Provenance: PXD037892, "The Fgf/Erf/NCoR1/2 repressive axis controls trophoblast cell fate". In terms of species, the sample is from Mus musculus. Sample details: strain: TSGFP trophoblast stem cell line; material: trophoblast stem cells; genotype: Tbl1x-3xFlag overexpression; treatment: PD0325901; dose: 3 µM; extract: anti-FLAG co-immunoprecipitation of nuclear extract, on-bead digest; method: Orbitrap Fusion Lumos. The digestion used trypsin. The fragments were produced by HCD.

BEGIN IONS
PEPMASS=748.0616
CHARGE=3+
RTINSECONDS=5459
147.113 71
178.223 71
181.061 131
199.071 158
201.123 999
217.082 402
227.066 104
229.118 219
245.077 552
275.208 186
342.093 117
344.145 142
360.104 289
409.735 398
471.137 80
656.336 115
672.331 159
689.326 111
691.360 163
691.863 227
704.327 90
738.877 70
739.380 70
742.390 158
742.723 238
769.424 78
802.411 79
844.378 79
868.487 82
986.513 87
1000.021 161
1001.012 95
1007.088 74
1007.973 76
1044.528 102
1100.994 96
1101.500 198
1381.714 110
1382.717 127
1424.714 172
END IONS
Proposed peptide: SRGPIQSSGPTIQDYLNRPR
Assignment confidence: uncertain, 60%
Precursor neutral mass: 2241.163 Da
Labelled peaks: y6++ = 409.74, precursor-NH3+++ = 742.39, precursor-NH3+++ 13C = 742.72, y14++ = 802.41, y18++ = 1000.02, y8-NH3+ = 1044.53, b14+ = 1424.71